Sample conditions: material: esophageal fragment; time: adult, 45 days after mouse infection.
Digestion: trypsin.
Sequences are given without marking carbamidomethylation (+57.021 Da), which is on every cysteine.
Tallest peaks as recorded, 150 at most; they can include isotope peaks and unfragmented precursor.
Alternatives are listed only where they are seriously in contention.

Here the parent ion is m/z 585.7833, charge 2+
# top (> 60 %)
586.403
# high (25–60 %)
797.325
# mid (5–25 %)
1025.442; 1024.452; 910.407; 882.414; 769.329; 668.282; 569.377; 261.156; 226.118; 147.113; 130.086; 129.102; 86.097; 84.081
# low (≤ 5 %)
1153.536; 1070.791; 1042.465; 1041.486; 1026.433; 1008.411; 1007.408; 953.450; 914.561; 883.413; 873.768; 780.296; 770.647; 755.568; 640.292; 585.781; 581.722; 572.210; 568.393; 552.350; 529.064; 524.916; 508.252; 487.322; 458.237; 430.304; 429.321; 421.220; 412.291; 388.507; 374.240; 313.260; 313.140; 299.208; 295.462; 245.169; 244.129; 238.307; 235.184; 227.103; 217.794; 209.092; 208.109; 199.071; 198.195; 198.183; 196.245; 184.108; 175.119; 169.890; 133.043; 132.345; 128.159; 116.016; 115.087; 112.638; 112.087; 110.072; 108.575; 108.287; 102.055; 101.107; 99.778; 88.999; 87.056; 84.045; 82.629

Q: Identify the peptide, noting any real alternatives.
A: RYTSCELNK (confidence 99%)

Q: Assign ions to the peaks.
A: 147.113 (y1), 261.156 (y2), 374.240 (y3), 421.220 (b3), 508.252 (b4), 668.282 (b5), 797.325 (b6), 910.407 (b7), 1024.452 (b8), 129.102 (y1-H2O), 130.086 (y1-NH3), 244.129 (y2-NH3), 780.296 (b6-NH3), 640.292 (a5), 769.329 (a6), 882.414 (a7), 585.781 (parent++), 84.045 (imm E-H2O), 84.081 (imm K-NH3), 86.097 (imm L/I), 87.056 (imm N), 101.107 (imm K), 102.055 (imm E), 112.087 (imm R-NH3), 133.043 (imm C(cam)), 883.413 (a7 13C)

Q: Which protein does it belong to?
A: Protein FAM98B (A0A5K4FBT7), residues 290 to 298 (shared; other genes: 1).

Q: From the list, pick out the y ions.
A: y1, y2 and y3.

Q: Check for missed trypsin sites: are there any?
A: Total missed: 1 (after R1).